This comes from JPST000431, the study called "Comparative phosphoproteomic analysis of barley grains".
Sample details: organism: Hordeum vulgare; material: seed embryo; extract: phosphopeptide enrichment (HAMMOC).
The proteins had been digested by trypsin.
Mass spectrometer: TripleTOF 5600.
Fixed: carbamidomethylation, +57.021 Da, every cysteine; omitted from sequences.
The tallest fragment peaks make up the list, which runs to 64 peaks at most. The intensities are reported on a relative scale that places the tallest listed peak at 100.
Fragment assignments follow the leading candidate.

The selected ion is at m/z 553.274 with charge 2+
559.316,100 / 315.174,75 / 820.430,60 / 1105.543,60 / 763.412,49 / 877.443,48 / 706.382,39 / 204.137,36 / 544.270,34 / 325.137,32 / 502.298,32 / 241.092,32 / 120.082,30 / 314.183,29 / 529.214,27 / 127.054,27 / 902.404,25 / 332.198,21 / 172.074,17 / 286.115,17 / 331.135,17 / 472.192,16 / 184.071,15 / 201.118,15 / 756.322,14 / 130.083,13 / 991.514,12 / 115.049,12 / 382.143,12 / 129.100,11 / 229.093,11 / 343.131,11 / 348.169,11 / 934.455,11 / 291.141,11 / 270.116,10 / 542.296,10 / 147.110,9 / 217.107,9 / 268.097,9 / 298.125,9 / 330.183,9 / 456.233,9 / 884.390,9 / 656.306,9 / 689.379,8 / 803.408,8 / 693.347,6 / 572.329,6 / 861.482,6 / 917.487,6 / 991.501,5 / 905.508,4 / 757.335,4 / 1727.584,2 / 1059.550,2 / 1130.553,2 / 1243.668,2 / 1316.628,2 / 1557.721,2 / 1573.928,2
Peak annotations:
- y1, 147.110
- y2, 204.137
- y3, 332.198
- y5, 502.298
- y6, 559.316
- y7, 706.382
- y8, 763.412
- y9, 820.430
- y10, 877.443
- y12, 991.501
- b2, 115.049
- b3, 172.074
- b4, 229.093
- b5, 286.115
- b6, 343.131
- b12, 902.404
- y1-H2O, 129.100
- y3-H2O, 314.183
- y6-NH3, 542.296
- y9-NH3, 803.408
- b7-H2O, 382.143
- b8-H2O, 529.214
- b12-H2O, 884.390
- p-H2O(2+), 544.270
- p, 1105.543
- F immonium, 120.082
Hits:
- GGGGGGGFGGLQGK (confidence 99%)
PTMs: none
Calculated monoisotopic mass: 1104.5312 Da
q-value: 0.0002
Neutral mass: 1104.533 Da
Stretches of unproven order: G10-L11